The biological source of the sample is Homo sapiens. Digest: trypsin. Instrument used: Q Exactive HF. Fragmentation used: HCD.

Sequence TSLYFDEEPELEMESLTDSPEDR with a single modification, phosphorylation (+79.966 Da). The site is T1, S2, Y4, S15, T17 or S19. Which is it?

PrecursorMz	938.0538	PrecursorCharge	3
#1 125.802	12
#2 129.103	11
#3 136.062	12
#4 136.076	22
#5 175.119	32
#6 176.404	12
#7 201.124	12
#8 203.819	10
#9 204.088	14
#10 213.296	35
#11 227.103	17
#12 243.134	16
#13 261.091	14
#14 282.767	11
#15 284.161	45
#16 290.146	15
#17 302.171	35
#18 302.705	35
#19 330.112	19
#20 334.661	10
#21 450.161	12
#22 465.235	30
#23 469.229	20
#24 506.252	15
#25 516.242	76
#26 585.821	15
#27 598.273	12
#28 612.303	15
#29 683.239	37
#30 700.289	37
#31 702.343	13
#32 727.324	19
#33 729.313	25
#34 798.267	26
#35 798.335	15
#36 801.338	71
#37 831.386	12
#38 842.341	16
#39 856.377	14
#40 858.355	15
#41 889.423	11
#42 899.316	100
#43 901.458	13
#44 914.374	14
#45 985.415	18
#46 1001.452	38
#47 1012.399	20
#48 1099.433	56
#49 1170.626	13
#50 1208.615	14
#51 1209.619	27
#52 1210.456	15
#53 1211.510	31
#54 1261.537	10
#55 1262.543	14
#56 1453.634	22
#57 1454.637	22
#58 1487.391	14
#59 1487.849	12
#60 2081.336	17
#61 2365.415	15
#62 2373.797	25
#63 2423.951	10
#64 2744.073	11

It is S19, and not T17, that fits y5 at 683.239 and y6 at 798.267. Agreement with y5 at 683.239, y6 at 798.267 and y7 at 899.316 is found for S19 but not for S15. ion(s): y5 at 683.239, y7 at 899.316 and y9 at 1099.433 | fits: S19 | does not fit: Y4. The site is S19, that is, TSLYFDEEPELEMESLTDS(+79.97)PEDR.

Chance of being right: 99%
Fragment assignments: 175.12 -> y1, 290.15 -> y2, 516.24 -> y4, 683.24 -> y5, 798.27 -> y6, 899.32 -> y7, 450.16 -> y7²⁺, 1012.40 -> y8, 1099.43 -> y9, 914.37 -> y15²⁺, 302.17 -> b3, 465.24 -> b4, 612.30 -> b5, 727.32 -> b6, 856.38 -> b7, 985.42 -> b8, 1211.51 -> b10, 1453.63 -> b12, 700.29 -> y6-H3PO4, 1001.45 -> y9-H3PO4, 1210.46 -> y10-H2O, 1261.54 -> y11-H3PO4, 284.16 -> b3-H2O, 201.12 -> int. SL, 227.10 -> int. EP, 243.13 -> int. EL, 261.09 -> int. EM, 469.23 -> int. EPEL, 729.31 -> int. PELEME, 136.08 -> immonium Y, 1262.54 -> y11-H3PO4 M+1, 1454.64 -> b12 M+1